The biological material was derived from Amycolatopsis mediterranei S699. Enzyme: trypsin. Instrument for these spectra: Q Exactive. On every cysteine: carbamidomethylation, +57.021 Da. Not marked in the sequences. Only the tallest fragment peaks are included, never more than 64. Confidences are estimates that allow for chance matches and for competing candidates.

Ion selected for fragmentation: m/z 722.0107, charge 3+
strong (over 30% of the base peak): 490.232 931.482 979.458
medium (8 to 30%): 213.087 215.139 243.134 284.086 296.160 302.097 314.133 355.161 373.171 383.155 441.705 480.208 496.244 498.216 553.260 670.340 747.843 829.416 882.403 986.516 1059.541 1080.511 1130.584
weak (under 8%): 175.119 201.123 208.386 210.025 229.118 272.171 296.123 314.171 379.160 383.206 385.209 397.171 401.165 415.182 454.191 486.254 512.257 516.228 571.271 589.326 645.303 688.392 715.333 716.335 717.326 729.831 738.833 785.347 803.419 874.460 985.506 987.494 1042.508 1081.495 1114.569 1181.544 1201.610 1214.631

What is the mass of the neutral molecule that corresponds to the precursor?
2163.010 Da, from (m/z − 1.00728) × 3.

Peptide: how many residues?
Residue count: 21.

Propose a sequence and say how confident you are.
EGDVLGVPDTTTPPSADEHAR (secure)

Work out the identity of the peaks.
y1 175.12, int. PD 213.09, b3-H2O 284.09, int. PDT-H2O 296.12, int. TPP 296.16, b3 302.10, int. PDT 314.13, a4 373.17, b4-H2O 383.16, b4 401.17, int. PDTT 415.18, y8++ 441.71, y9++ 490.23, b5-H2O 496.24, y4 512.26, int. PDTTT 516.23, b6-H2O 553.26, b6 571.27, b7 670.34, p-NH3+++ 716.34, y14-H2O++ 738.83, y14++ 747.84, y7 785.35, y9 979.46, y10 1080.51, y11 1181.54
Likely also present: ELAAQGADVEATIR/2 at m/z 722.37, with b2 243.13, b3 314.17, b4 385.21, y5 589.33, y6 688.39, y7 803.42, y8 874.46, y9 931.48, y10 1059.54, y11 1130.58, y12 1201.61